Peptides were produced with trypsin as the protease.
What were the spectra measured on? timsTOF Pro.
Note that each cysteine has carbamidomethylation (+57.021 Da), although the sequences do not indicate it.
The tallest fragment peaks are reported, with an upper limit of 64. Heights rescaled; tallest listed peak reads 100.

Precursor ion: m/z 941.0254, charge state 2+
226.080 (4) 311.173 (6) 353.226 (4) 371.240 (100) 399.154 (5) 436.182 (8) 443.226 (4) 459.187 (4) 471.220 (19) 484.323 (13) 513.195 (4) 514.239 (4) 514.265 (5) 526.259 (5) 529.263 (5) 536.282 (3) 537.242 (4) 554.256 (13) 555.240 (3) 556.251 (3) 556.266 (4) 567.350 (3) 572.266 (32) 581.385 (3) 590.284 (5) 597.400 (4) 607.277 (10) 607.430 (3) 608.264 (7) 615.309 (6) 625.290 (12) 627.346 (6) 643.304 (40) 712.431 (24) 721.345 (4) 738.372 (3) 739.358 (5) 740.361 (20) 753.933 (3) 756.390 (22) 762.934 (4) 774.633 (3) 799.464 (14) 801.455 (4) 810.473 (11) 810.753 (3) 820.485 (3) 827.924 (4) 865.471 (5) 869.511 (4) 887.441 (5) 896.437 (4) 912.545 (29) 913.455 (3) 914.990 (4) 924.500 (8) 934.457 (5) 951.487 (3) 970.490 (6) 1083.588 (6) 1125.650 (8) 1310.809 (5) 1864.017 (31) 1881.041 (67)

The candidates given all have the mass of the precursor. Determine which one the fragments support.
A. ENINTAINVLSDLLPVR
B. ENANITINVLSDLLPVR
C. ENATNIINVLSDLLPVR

ENINTAINVLSDLLPVR (A).

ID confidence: 99%
Ions assigned: y3 at 371.240, p at 1881.041, b6 at 643.304, b5 at 572.266, y8 at 912.545, y6 at 712.431, b7 at 756.390, b4 at 471.220, y7 at 799.464, b5-18 at 554.256, y4 at 484.323, b6-18 at 625.290, y15-18^2+ at 810.473, y10 at 1125.650, a6 at 615.309, b7-17 at 739.358, y3-18 at 353.226, y14^2+ at 762.934, y5 at 597.400, b2-18 at 226.080, a4 at 443.226, b5-17 at 555.240, b7-18 at 738.372, b9-18 at 951.487, y14-18^2+ at 753.933